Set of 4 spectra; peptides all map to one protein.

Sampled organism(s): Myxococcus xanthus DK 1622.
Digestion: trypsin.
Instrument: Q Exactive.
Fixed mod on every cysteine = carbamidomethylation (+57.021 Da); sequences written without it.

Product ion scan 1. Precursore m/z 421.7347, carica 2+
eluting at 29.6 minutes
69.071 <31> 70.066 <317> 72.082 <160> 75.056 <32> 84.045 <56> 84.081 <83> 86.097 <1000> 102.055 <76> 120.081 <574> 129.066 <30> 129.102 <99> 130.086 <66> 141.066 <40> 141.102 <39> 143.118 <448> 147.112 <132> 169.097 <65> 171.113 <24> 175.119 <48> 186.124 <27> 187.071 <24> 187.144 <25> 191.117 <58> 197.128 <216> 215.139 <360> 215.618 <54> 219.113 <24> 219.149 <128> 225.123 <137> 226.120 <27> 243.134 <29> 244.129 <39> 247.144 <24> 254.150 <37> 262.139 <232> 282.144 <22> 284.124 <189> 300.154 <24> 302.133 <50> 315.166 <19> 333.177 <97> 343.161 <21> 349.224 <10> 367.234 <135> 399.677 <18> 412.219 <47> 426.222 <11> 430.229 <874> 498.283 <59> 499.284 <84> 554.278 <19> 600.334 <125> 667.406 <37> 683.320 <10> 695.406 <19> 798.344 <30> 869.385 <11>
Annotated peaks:
  147.112 y1
  262.139 y2
  333.177 y3
  430.229 y4
  215.618 y4(2+)
  600.334 y6
  243.134 b2
  300.154 b3
  129.102 y1-H2O
  130.086 y1-NH3
  244.129 y2-H2O
  315.166 y3-H2O
  412.219 y4-H2O
  695.406 y7-H2O
  225.123 b2-H2O
  282.144 b3-H2O
  102.055 a1
  215.139 a2
  141.102 int PA-CO
  143.118 int LG-CO
  169.097 int PA
  171.113 int LG
  187.071 int AD
  284.124 int PAD
  70.066 immonium P
  84.045 immonium E-H2O
  84.081 immonium K-NH3
  86.097 immonium L/I
Top candidate: ELGIPADK [0.99]

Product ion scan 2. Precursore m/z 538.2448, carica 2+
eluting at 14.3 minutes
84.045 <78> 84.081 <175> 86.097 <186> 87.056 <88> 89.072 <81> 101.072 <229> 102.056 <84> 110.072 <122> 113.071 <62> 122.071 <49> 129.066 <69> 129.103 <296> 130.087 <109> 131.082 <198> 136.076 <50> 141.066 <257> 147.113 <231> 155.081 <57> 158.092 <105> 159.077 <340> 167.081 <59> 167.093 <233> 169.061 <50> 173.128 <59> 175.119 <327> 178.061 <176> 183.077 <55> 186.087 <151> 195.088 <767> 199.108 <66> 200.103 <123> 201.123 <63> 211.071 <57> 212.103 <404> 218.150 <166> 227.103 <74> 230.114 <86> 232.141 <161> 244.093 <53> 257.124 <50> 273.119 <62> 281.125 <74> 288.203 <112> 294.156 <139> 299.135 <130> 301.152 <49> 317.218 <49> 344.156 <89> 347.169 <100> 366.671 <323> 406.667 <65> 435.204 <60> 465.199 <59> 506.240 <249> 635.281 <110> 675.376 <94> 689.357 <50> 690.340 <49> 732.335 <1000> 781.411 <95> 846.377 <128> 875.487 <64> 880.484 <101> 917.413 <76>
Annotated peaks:
  175.119 y1
  435.204 y3
  506.240 y4
  635.281 y5
  732.335 y6
  366.671 y6(2+)
  846.377 y7
  917.413 y8
  159.077 b2
  230.114 b3
  344.156 b4
  158.092 y1-NH3
  141.066 b2-H2O
  212.103 b3-H2O
  131.082 a2
  186.087 int AN
  199.108 int PE-CO
  227.103 int PE
  273.119 int SAN
  84.045 immonium E-H2O
  87.056 immonium N
  102.056 immonium E
Top candidate: ASANPEAMER [0.99]

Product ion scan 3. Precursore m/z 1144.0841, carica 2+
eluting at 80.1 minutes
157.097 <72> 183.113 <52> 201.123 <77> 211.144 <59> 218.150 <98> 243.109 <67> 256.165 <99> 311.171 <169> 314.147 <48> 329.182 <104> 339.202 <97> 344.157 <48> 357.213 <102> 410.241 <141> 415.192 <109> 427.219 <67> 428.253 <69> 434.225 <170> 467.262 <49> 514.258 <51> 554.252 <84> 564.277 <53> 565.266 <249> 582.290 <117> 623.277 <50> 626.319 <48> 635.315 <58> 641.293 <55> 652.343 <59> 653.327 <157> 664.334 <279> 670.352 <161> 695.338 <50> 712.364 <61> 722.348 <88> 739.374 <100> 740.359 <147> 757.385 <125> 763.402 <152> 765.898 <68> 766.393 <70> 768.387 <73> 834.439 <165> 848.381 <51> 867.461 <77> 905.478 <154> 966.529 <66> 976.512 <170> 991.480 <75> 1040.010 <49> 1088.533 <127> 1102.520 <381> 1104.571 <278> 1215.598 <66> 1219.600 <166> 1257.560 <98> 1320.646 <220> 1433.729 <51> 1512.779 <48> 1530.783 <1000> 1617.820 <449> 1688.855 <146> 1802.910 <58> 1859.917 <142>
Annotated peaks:
  218.150 y2
  434.225 y4
  565.266 y5
  664.334 y6
  763.402 y7
  834.439 y8
  905.478 y9
  976.512 y10
  1104.571 y12
  1219.600 y13
  1320.646 y14
  1433.729 y15
  1530.783 y16
  765.898 y16(2+)
  1617.820 y17
  1688.855 y18
  1802.910 y19
  1859.917 y20
  157.097 b2
  256.165 b3
  357.213 b4
  428.253 b5
  670.352 b8
  757.385 b9
  201.123 y2-NH3
  329.182 y3-H2O
  1512.779 y16-H2O
  339.202 b4-H2O
  410.241 b5-H2O
  467.262 b6-H2O
  582.290 b7-NH3
  652.343 b8-H2O
  653.327 b8-NH3
  739.374 b9-H2O
  740.359 b9-NH3
  211.144 int PL
  243.109 int AGN
  314.147 int AGNA
  344.157 int TAGN
  427.219 int PLTD
  766.393 y16(2+) isotope
Top candidate: GVVTAGNASPLTDGAAAAVVMSEAK [0.99]

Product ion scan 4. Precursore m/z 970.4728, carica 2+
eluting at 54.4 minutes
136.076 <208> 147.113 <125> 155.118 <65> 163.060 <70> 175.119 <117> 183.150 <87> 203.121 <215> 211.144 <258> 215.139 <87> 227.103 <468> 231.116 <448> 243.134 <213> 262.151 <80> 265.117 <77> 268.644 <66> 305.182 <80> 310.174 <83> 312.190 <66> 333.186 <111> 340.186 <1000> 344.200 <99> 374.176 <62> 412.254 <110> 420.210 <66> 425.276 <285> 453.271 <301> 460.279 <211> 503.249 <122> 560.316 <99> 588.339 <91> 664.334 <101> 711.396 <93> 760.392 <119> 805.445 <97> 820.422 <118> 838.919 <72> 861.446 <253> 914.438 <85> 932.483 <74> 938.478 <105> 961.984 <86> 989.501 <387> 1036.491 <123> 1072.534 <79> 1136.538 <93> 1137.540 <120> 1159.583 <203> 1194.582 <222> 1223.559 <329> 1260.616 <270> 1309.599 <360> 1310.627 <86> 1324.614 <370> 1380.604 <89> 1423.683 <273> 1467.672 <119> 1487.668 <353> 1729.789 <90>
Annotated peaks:
  175.119 y1
  262.151 y2
  333.186 y3
  560.316 y5
  760.392 y7
  861.446 y8
  932.483 y9
  989.501 y10
  1136.538 y11
  1223.559 y12
  1324.614 y13
  1487.668 y14
  1729.789 y16
  211.144 b2
  340.186 b3
  453.271 b4
  1072.534 y11-CH4SO
  1260.616 y13-CH4SO
  1423.683 y14-CH4SO
  183.150 a2
  312.190 a3
  425.276 a4
  938.478 p-CH4SO(2+)
  215.139 int EI-CO
  227.103 int PE
  243.134 int EI
  265.117 int YT
  503.249 int PEIY
  136.076 immonium Y
  1137.540 y11 isotope
Top candidate: LPEIYTSM[Oxidation]GATAENIASR [0.99]

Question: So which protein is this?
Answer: acetyl-CoA C-acyltransferase (MXAN_5135, Q1D234).

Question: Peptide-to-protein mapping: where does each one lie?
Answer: ASANPEAMER (141-150), LPEIYTSMGATAENIASR (151-168), GVVTAGNASPLTDGAAAAVVMSEAK (245-269), ELGIPADK (335-342).

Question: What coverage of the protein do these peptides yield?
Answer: 61/399 residues (15%).